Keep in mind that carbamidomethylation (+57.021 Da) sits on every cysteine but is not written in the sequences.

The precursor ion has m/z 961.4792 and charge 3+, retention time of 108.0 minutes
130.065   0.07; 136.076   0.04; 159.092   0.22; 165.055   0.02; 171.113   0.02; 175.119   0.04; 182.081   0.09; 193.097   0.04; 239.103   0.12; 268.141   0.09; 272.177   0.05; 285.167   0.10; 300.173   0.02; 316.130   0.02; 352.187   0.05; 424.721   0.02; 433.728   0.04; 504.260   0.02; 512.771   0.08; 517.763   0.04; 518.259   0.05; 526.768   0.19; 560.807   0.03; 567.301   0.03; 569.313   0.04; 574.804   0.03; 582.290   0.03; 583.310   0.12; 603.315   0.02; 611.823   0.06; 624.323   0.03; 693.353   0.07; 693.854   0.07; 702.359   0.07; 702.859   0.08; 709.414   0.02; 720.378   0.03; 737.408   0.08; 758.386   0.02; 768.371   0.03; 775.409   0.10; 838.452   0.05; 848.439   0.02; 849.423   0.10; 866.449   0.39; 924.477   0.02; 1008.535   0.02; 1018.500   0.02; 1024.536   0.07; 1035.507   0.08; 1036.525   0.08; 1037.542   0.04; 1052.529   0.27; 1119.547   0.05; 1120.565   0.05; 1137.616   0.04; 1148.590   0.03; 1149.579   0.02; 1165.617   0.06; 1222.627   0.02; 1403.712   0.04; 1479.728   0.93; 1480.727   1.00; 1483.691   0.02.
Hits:
  QRPGQGLEWIGYINPGNGYTKYNEK | 90%
Calculated monoisotopic mass: 2881.4147 Da
Matched intensity: 77%
Backbone bonds with an ion: 9 of 24
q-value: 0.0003
Precursor neutral mass: 2881.416 Da
Order taken from the database: Q1-R2, P3-Q5, I13-K25
Ion assignments: 136.076 (immonium Y), 159.092 (immonium W), 171.113 (int GL), 268.141 (b2-NH3), 272.177 (int WI-CO), 285.167 (b2), 300.173 (int WI), 316.130 (int EW), 424.721 (b8-H2O++), 433.728 (b8++), 517.763 (b9-H2O++), 518.259 (b9-NH3++), 526.768 (b9++), 567.301 (b5), 582.290 (int PGQGLE), 583.310 (b10++), 611.823 (b11++), 624.323 (b6), 693.353 (b12++), 693.854 (b12++ M+1), 709.414 (a7), 720.378 (b7-NH3), 737.408 (b7), 838.452 (a8), 848.439 (b8-H2O), 849.423 (b8-NH3), 866.449 (b8), 1024.536 (a9), 1035.507 (b9-NH3), 1052.529 (b9), 1137.616 (a10), 1148.590 (b10-NH3), 1165.617 (b10), 1222.627 (b11), 1479.728 (y13-H2O), 1480.727 (y13-H2O M+1)

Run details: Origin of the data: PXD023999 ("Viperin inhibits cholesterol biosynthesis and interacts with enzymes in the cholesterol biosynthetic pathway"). The sample derives from Homo sapiens. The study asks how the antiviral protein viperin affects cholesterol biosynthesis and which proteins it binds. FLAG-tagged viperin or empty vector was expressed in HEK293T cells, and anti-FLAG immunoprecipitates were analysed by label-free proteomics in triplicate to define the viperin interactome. The enzyme used for digestion was trypsin. The instrument was Orbitrap Fusion, and the fragmentation method was HCD.